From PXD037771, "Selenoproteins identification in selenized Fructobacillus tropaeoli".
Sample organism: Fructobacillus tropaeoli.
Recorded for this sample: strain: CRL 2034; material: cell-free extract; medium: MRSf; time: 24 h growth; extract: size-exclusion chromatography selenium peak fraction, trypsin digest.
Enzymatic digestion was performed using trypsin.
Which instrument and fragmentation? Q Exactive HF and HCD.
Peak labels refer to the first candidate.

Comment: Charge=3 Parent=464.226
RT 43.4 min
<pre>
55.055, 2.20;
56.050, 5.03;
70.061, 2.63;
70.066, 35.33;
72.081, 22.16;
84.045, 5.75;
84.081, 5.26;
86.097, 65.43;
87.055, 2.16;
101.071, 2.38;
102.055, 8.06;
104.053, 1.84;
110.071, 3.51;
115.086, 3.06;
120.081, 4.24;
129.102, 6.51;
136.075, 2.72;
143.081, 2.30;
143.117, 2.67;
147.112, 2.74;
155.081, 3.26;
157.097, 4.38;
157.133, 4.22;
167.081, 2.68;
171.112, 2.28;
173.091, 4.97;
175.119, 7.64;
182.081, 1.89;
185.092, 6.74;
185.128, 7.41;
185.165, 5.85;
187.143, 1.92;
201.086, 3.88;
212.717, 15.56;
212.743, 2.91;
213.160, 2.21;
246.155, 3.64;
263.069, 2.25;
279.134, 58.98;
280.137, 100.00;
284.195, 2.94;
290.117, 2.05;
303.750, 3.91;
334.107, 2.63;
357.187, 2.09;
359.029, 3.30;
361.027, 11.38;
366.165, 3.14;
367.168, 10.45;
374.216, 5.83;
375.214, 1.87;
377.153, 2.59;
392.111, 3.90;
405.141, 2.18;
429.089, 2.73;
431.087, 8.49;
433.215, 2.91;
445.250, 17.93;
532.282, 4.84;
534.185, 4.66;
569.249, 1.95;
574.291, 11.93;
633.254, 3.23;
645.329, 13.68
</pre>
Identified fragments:
* 72.08 = imm V
* 84.05 = imm E-H2O
* 86.10 = imm L/I
* 101.07 = imm Q
* 102.06 = imm E
* 104.05 = imm M
* 115.09 = a(2)
* 143.08 = b(2)
* 157.13 = int. LA-CO
* 173.09 = int. AE-CO
* 175.12 = y(1)
* 185.13 = int. LA
* 185.17 = int. VL-CO
* 201.09 = int. AE
* 213.16 = int. VL
* 246.16 = y(2)
* 263.07 = int. M[Oxidation]D
* 279.13 = y(5)-NH3(2+)
* 284.20 = int. VLA
* 290.12 = b(3)
* 334.11 = int. AM[Oxidation]D
* 357.19 = y(3)-NH3
* 374.22 = y(3)
* 392.11 = int. M[Oxidation]DE
* 405.14 = b(4)
* 445.25 = y(4)
* 534.19 = b(5)
* 574.29 = y(5)
* 633.25 = b(6)
* 645.33 = y(6)
Interpretation: AAM[Oxidation]DEVLAEAQAR (confidence 0.99)
Modified residues: oxidation on M3 | Formula: C56H95N17O22S | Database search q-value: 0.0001 | Species: Fructobacillus tropaeoli | Observed mass: 1389.656 Da